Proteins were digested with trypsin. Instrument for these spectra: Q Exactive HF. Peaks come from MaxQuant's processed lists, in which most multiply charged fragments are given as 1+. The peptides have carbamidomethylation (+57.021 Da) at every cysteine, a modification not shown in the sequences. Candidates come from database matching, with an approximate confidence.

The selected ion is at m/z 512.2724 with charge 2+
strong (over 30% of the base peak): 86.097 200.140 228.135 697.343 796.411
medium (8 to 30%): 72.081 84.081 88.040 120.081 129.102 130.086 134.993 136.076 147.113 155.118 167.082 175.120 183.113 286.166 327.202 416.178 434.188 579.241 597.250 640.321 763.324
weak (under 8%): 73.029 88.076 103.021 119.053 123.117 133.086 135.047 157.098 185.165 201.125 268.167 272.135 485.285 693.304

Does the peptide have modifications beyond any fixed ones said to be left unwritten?
None.

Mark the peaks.
y1 (175.12) | y5 (640.32) | y6 (697.34) | y7 (796.41) | b2 (228.14) | b3 (327.20) | y2-NH3 (272.14) | a2 (200.14) | internal-VG-CO (129.10) | internal-VG (157.10) | V immonium (72.08) | L/I immonium (86.10) | F immonium (120.08)

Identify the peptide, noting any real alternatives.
{"NLVGGFFNR": 0.98}